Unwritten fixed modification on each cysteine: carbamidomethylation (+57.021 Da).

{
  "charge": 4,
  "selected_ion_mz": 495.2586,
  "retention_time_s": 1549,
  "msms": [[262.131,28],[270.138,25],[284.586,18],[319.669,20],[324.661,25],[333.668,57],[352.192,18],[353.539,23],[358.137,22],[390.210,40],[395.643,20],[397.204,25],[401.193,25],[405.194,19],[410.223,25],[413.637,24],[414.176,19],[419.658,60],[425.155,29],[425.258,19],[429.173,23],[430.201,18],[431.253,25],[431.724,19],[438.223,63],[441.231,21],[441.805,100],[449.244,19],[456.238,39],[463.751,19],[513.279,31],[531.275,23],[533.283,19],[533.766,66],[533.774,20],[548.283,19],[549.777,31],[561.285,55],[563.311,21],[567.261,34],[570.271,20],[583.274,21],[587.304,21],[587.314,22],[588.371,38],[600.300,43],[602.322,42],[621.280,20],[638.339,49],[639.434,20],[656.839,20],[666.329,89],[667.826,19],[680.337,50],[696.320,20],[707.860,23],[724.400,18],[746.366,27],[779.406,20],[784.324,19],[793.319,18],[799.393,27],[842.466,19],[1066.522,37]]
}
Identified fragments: 324.661 [b(6)-H2O++], 333.668 [b(6)++], 390.210 [b(7)++], 410.223 [a(4)+], 431.724 [b(8)-H2O++], 438.223 [b(4)+], 456.238 [y(4)-H2O+], 533.766 [b(10)++], 549.777 [y(10)++], 561.285 [y(5)+], 567.261 [b(5)+], 600.300 [y(11)++], 638.339 [a(6)+], 656.839 [y(12)++], 666.329 [b(6)+], 680.337 [y(6)-H2O+], 779.406 [b(7)+], 799.393 [y(7)+], 1066.522 [b(10)+]
Best hit: SRGHEVITADLTHSPETK - 90%
PTMs: none | Calculated mass: 1976.9916 Da | Source protein: GDP-L-fucose synthase (NEF87_004309, A0ABY6HWW9) | Protein positions: 22-39 | Taxon: Candidatus Lokiarchaeum | Neutral mass: 1977.005 Da | Residues the ladder does not order: S1-H4, A9-D10, T12-H13, S14-K18

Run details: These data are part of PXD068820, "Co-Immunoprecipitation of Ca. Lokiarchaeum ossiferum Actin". Material from Candidatus Lokiarchaeum ossiferum was analysed. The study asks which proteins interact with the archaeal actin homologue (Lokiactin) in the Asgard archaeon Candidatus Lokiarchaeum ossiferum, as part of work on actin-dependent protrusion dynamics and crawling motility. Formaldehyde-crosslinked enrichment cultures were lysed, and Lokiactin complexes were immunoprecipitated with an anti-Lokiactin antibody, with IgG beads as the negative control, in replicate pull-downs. The sample: material: formaldehyde-crosslinked cell lysate; treatment: anti-Lokiactin antibody pull-down; extract: immunoprecipitation, on-bead digest. Digest: trypsin. The instrument in this experiment was timsTOF HT.